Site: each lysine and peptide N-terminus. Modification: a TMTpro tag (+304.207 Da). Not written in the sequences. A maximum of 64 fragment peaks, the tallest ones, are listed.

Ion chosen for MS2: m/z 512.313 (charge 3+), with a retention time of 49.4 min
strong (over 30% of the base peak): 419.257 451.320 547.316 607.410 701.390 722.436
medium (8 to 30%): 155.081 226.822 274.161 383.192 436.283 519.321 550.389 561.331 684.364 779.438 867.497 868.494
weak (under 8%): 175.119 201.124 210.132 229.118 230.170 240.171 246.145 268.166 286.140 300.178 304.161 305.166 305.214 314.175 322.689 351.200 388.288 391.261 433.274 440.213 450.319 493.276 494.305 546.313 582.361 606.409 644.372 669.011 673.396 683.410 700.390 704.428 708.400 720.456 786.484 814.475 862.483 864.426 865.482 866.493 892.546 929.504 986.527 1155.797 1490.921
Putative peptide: NQPGINGVK
How sure: confident, 99%
Chemical formula: C55[13C]14H117N15[15N]4O19 | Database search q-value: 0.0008 | Residues whose order the peaks leave open: none
Fragment annotation: 155.081 PG internal, 268.166 PGI internal, 305.214 cleaved tag, 391.261 a_1, 419.257 b_1, 451.320 y_1, 519.321 a_2, 547.316 b_2, 550.389 y_2, 607.410 y_3, 644.372 b_3, 673.396 a_4, 684.364 b_4-NH3, 701.390 b_4, 704.428 y_4-NH3, 786.484 a_5, 814.475 b_5

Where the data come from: Protease used: trypsin. Run on Orbitrap Fusion Lumos.